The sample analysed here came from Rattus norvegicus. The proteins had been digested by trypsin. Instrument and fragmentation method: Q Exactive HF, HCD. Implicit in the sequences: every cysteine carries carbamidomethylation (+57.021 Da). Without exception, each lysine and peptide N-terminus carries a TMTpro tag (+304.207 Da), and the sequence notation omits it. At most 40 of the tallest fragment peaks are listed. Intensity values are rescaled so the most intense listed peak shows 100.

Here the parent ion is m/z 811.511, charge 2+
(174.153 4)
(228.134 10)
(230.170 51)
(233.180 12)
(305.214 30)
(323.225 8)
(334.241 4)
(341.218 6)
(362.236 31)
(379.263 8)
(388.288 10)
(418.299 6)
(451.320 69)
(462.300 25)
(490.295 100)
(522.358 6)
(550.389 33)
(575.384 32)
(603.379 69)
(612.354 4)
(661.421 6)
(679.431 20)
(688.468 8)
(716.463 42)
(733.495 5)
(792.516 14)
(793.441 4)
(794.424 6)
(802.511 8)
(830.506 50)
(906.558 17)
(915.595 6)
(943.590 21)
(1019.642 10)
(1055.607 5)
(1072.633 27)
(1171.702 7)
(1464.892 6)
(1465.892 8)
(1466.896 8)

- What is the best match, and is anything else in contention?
  GQILNLEVK (confident, 99%)

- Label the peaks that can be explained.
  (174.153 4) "?"
(228.134 10) "LN internal"
(230.170 51) "?"
(233.180 12) "?"
(305.214 30) "whole tag"
(323.225 8) "?"
(334.241 4) "a1"
(341.218 6) "ILN internal"
(362.236 31) "b1"
(379.263 8) "?"
(388.288 10) "?"
(418.299 6) "?"
(451.320 69) "y1"
(462.300 25) "a2"
(490.295 100) "b2"
(522.358 6) "?"
(550.389 33) "y2"
(575.384 32) "a3"
(603.379 69) "b3"
(612.354 4) "?"
(661.421 6) "y3-H2O"
(679.431 20) "y3"
(688.468 8) "a4"
(716.463 42) "b4"
(733.495 5) "?"
(792.516 14) "y4"
(793.441 4) "?"
(794.424 6) "?"
(802.511 8) "precursor-H2O^2"
(830.506 50) "b5"
(906.558 17) "y5"
(915.595 6) "a6"
(943.590 21) "b6"
(1019.642 10) "y6"
(1055.607 5) "b7-NH3"
(1072.633 27) "b7"
(1171.702 7) "b8"
(1464.892 6) "?"
(1465.892 8) "?"
(1466.896 8) "?"

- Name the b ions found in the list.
  b1, b2, b3, b4, b5, b6, b7 and b8.

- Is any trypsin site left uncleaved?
  None were missed.